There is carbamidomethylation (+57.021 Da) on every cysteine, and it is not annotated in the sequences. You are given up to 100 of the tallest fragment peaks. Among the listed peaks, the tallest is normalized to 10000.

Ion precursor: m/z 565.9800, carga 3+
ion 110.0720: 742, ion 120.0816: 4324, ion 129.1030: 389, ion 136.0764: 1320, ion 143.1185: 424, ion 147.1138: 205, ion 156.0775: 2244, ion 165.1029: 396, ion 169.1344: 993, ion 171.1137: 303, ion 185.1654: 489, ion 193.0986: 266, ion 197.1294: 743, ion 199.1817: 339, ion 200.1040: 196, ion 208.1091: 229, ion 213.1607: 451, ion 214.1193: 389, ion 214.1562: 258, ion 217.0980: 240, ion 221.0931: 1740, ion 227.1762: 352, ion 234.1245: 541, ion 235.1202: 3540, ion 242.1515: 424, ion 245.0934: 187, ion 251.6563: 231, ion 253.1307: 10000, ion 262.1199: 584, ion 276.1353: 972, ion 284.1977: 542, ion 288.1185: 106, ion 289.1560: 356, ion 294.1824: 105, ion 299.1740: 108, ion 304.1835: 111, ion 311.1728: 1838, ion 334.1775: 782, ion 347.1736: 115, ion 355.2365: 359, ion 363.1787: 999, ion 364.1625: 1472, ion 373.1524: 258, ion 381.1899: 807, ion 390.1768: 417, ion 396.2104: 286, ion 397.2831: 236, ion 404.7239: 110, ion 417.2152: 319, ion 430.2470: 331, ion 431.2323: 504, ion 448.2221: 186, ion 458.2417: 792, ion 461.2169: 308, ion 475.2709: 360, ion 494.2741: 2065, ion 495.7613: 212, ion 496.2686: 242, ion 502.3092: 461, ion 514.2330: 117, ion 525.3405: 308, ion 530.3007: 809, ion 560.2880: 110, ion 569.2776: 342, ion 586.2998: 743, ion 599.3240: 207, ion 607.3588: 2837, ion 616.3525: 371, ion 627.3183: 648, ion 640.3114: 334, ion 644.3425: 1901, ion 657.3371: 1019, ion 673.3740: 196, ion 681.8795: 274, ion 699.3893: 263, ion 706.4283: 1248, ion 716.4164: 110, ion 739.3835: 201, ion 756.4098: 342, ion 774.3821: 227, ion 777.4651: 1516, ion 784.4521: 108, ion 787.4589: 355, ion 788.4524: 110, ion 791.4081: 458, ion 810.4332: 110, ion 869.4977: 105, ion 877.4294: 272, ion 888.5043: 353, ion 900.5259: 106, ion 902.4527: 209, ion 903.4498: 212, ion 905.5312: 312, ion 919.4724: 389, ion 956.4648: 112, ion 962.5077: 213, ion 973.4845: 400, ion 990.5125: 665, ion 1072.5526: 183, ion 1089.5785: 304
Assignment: YGLPVNFQAVLLQPH
Match probability: 0.99
Other candidates: n/a
Molecular formula: C81H122N20O20; Precursor mass error: +2.2 ppm; Protein: V-type proton ATPase subunit C 2 (ATP6V1C2, Q8NEY4); Residues: 355-369; Organism: Homo sapiens; Precursor neutral mass: 1694.918 Da; Order taken from the database: Y1-G2
Annotation:
immonium H: 110.0720
immonium F: 120.0816
immonium Y: 136.0764
int. GL-CO: 143.1185
y1: 156.0775
int. PV-CO: 169.1344
int. GL: 171.1137
int. VL-CO: 185.1654
a2: 193.0986
int. PV: 197.1294
int. LL-CO: 199.1817
int. QA: 200.1040
int. VL: 213.1607
int. VN: 214.1193
int. LQ-CO: 214.1562
b2: 221.0931
int. LL: 227.1762
int. NF-CO: 234.1245
y2-H2O: 235.1202
int. LQ: 242.1515
y2: 253.1307
int. NF: 262.1199
int. FQ: 276.1353
int. AVL: 284.1977
int. QAV: 299.1740
y5++: 304.1835
int. PVN: 311.1728
b3: 334.1775
int. FQA: 347.1736
int. LLQ: 355.2365
y3-H2O: 363.1787
y3-NH3: 364.1625
y3: 381.1899
int. NFQ: 390.1768
int. AVLL: 397.2831
b4: 431.2323
int. PVNF: 458.2417
int. NFQA: 461.2169
y4: 494.2741
b5: 530.3007
int. PVNFQ: 586.2998
y5: 607.3588
a6: 616.3525
b6-NH3: 627.3183
b6: 644.3425
int. PVNFQA: 657.3371
y12-NH3++: 673.3740
y12++: 681.8795
y6: 706.4283
b7-NH3: 774.3821
y7: 777.4651
b7: 791.4081
y8-NH3: 888.5043
b8-NH3: 902.4527
b8-NH3 isotope: 903.4498
y8: 905.5312
b8: 919.4724
a9: 962.5077
b9-NH3: 973.4845
b9: 990.5125
b10-NH3: 1072.5526
b10: 1089.5785

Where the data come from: The sample was taken from Homo sapiens. Precursors were fragmented using HCD.